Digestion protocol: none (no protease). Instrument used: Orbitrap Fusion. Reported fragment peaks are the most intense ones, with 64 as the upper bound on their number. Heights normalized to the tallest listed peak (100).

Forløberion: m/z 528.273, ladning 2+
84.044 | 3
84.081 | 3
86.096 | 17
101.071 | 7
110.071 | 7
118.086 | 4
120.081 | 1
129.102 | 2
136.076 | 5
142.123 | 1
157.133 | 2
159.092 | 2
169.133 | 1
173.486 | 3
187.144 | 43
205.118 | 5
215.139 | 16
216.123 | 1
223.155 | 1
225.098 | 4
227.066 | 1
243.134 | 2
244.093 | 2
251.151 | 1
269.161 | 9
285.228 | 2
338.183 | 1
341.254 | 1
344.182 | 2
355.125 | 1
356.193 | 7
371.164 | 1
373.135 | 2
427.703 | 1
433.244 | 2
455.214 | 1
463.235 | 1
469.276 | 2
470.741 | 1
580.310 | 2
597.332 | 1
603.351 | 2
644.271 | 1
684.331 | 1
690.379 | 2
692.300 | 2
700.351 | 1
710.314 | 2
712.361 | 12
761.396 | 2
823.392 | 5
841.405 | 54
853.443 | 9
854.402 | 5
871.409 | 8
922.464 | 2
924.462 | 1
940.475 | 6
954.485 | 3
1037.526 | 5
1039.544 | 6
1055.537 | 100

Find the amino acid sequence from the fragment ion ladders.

In neutral form, the 2+ precursor at m/z 528.273 has a mass of 1054.531 Da.

Reading from the C-terminal end, the y series starts at water plus a proton (19.018):
y2 269.161: +250.143 = a gap that could be H + L/I
y3 356.193: +87.032 = S
y4 469.276: +113.083 = L/I
y5 597.332: +128.056 = Q
y6 712.361: +115.029 = D
y7 841.405: +129.044 = E
y8 954.485: +113.080 = L/I
Whole peptide (MH+) minus the last y ion: 101.05 = T

b series (read from the N-terminus; start 1.007, a proton):
b2 215.139: +214.132 = a gap that could be L/I + T
b3 344.182: +129.043 = E
b? 700.351: +356.169 = an unresolved gap
Delta mass, final b ion to full peptide (MH+ minus water): 337.18 = an unresolved gap

Partial sequence: TLEDQLS<gap 250.143>. L is written for L/I.

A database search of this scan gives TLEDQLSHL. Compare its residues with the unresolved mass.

250.143: HL, 250.143 by calculation
The whole peptide comes to 1054.529 Da, against 1054.531 measured.

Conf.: 0.99
Ions assigned: Imm-E-H2O = 84.044 | Imm-L/I = 86.096 | Imm-Q = 101.071 | Imm-H = 110.071 | a2 = 187.144 | b2 = 215.139 | SH internal = 225.098 | LE internal = 243.134 | DQ internal = 244.093 | y2-H2O = 251.151 | y2 = 269.161 | y3-H2O = 338.183 | b3 = 344.182 | EDQ-H2O internal = 355.125 | y3 = 356.193 | EDQ internal = 373.135 | y4 = 469.276 | y5-NH3 = 580.310 | y5 = 597.332 | b6 = 700.351 | y6 = 712.361 | y7-H2O = 823.392 | y7 = 841.405 | y8 = 954.485 | parent = 1055.537